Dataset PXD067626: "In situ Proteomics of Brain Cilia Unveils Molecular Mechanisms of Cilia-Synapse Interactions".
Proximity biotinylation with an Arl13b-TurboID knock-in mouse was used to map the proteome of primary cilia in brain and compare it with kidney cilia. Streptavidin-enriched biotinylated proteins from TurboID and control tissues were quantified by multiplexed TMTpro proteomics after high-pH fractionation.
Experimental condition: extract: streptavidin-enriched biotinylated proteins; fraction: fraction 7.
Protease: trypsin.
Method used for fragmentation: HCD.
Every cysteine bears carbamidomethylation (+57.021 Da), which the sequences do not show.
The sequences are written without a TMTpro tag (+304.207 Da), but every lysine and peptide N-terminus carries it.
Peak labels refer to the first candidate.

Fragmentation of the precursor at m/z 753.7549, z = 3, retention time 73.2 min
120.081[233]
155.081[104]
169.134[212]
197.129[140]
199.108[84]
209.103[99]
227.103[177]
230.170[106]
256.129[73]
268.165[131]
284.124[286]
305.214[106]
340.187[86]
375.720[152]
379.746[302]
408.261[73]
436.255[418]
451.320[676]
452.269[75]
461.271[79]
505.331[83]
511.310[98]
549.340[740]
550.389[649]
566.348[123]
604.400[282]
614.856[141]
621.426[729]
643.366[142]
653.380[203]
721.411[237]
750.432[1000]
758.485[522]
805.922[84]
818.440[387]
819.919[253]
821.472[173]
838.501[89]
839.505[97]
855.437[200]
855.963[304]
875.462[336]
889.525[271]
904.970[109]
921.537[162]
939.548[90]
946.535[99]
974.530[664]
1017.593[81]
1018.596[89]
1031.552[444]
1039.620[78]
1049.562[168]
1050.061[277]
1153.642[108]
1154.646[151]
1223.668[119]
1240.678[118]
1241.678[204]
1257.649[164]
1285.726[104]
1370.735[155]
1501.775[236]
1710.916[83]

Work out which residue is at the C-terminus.
That is lysine (K).

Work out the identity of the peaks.
mz,ion
549.340,b(2)
621.426,y(3)
451.320,y(1)
974.530,b(7)
550.389,y(2)
758.485,y(4)
1031.552,b(8)
436.255,b(1)
818.440,b(5)
875.462,b(6)
855.963,y(14)(2+)
379.746,y(4)(2+)
284.124,GPE internal
604.400,y(3)-NH3
889.525,y(5)
819.919,b(13)(2+)
721.411,y(11)(2+)
1501.775,b(12)
855.437,b(14)(2+)
227.103,PE internal
1257.649,b(10)
1370.735,b(11)
643.366,y(9)(2+)
614.856,y(8)(2+)
268.165,LPG internal
904.970,b(15)(2+)
305.214,cleaved tag
1285.726,y(9)
155.081,PG internal
209.103,HA internal
946.535,a(7)
340.187,PEL internal
199.108,PE-CO internal
1710.916,y(14)
408.261,a(1)

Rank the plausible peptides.
MLPGDGVGPELMHAVK
Conf.: near certain
Close rivals: nothing close

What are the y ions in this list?
y1, y2, y3, y4, y5, y8, y9, y11 and y14.